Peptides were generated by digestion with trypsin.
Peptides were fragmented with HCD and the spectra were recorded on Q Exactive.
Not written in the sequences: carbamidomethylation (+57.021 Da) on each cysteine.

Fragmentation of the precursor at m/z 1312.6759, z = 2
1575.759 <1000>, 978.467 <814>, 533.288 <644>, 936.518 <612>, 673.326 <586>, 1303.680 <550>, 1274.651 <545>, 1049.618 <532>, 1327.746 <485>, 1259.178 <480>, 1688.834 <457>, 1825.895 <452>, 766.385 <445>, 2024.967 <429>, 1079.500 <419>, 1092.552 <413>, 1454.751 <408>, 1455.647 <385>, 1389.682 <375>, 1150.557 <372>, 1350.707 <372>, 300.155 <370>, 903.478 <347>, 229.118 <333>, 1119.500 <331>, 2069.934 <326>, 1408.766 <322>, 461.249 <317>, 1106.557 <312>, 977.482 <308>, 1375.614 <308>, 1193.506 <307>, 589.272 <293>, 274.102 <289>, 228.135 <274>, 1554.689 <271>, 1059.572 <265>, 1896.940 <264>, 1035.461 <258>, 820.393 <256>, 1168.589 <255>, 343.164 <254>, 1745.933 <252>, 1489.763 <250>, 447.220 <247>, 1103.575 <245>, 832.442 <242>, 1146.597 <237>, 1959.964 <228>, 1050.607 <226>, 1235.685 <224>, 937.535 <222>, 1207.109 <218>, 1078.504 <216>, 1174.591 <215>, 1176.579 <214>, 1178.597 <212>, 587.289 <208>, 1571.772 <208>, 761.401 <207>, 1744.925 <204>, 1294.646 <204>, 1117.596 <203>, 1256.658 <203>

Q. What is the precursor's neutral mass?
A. From (m/z − 1.00728) × 2 we get 2623.337 Da.

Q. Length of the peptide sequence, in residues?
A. The peptide has 24 residues.

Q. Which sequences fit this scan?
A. IVIDLSSAHIWDQSGVAALDQVMR
Posterior probability: 0.99

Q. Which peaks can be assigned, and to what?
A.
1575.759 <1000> y14+, 978.467 <814> unassigned, 533.288 <644> y4+, 936.518 <612> b9+, 673.326 <586> unassigned, 1303.680 <550> precursor-H2O++, 1274.651 <545> y12+, 1049.618 <532> b10+, 1327.746 <485> unassigned, 1259.178 <480> unassigned, 1688.834 <457> y15+, 1825.895 <452> y16+, 766.385 <445> unassigned, 2024.967 <429> unassigned, 1079.500 <419> unassigned, 1092.552 <413> y20++, 1454.751 <408> unassigned, 1455.647 <385> unassigned, 1389.682 <375> y13+, 1150.557 <372> unassigned, 1350.707 <372> b12+, 300.155 <370> internal ALD, 903.478 <347> y8+, 229.118 <333> unassigned, 1119.500 <331> unassigned, 2069.934 <326> unassigned, 1408.766 <322> unassigned, 461.249 <317> unassigned, 1106.557 <312> unassigned, 977.482 <308> unassigned, 1375.614 <308> unassigned, 1193.506 <307> unassigned, 589.272 <293> unassigned, 274.102 <289> unassigned, 228.135 <274> internal GVA, 1554.689 <271> unassigned, 1059.572 <265> y10+, 1896.940 <264> y17+, 1035.461 <258> unassigned, 820.393 <256> unassigned, 1168.589 <255> unassigned, 343.164 <254> internal DQV, 1745.933 <252> unassigned, 1489.763 <250> unassigned, 447.220 <247> unassigned, 1103.575 <245> unassigned, 832.442 <242> y7+, 1146.597 <237> y11+, 1959.964 <228> unassigned, 1050.607 <226> unassigned, 1235.685 <224> b11+, 937.535 <222> unassigned, 1207.109 <218> unassigned, 1078.504 <216> unassigned, 1174.591 <215> unassigned, 1176.579 <214> unassigned, 1178.597 <212> unassigned, 587.289 <208> unassigned, 1571.772 <208> unassigned, 761.401 <207> y6+, 1744.925 <204> unassigned, 1294.646 <204> unassigned, 1117.596 <203> unassigned, 1256.658 <203> y12-H2O+

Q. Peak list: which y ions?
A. y4, y6, y7, y8, y10, y11, y12, y13, y14, y15, y16, y17 and y20.

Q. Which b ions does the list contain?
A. b9, b10, b11 and b12.

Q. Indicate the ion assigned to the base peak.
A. m/z 1575.759: y14+, the last 14 residues (WDQSGVAALDQVMR), charge 1+.

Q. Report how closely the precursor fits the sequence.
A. -2.1 ppm, based on a calculated m/z of 1312.6787.